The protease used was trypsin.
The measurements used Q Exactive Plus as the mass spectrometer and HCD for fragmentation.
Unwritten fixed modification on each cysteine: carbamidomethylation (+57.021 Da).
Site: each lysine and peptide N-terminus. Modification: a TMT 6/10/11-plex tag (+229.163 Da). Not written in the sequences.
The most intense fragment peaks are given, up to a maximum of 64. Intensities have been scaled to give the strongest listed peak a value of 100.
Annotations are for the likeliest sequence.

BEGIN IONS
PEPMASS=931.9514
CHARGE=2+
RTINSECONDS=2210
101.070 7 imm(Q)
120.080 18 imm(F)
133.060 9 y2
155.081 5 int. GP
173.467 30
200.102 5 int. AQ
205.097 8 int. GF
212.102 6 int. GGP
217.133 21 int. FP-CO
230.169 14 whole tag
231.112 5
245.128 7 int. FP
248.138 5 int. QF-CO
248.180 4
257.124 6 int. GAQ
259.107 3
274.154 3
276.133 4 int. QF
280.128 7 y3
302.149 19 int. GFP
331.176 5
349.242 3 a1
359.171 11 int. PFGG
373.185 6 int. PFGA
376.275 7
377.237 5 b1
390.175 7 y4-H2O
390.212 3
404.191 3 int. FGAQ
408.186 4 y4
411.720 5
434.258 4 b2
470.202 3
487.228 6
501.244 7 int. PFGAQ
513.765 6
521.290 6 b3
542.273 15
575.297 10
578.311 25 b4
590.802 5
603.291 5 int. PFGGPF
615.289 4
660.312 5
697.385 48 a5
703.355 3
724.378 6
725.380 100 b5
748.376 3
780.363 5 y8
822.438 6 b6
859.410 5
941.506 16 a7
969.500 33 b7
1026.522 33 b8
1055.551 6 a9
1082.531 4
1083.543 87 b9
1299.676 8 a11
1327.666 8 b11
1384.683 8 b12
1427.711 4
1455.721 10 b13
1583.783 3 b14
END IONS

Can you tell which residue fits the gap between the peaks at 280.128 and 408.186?
The match is glutamine (Q): gap 128.058, residue mass 128.059.

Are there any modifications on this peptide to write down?
Modifications to report: none.

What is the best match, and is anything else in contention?
FGSGFPFGGPFGAQFGG
Match confidence: almost certain

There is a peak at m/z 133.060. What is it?
You are looking at y2 at m/z 133.060, which corresponds to the last 2 residues (GG), charge 1+.

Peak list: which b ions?
b1, b2, b3, b4, b5, b6, b7, b8, b9, b11, b12, b13 and b14.

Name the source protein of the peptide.
Tetratricopeptide repeat and J domain-containing co-chaperone DNJ1 (CTHT_0048310, G0SAZ2, Chaetomium thermophilum), residues 510 to 526.

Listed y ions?
y2, y3, y4 and y8.